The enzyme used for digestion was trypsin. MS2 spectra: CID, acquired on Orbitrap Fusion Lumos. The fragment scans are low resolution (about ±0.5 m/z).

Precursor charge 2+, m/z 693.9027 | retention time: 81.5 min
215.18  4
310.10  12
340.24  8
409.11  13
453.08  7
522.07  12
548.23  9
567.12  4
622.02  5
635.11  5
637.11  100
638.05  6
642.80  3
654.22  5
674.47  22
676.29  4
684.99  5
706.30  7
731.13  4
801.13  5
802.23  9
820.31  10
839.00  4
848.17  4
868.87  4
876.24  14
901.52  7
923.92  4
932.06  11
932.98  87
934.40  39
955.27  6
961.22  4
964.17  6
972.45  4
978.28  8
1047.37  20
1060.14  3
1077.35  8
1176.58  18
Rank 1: LPEINNALIVYK
Match probability: 99%
Modified residues: none
Bond coverage: 10 of 11
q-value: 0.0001
Observed mass: 1385.791 Da
Stretches of unproven order: Y11-K12
Peak identities:
637.11,y11^2+
934.40,y8
1047.37,y9
1176.58,y10
409.11,y3
310.10,y2
522.07,y4
820.31,y7
802.23,y7-H2O
1077.35,b10
340.24,b3
978.28,b9
453.08,b4
706.30,y6
635.11,y5
567.12,b5
961.22,b9-NH3
848.17,b8-NH3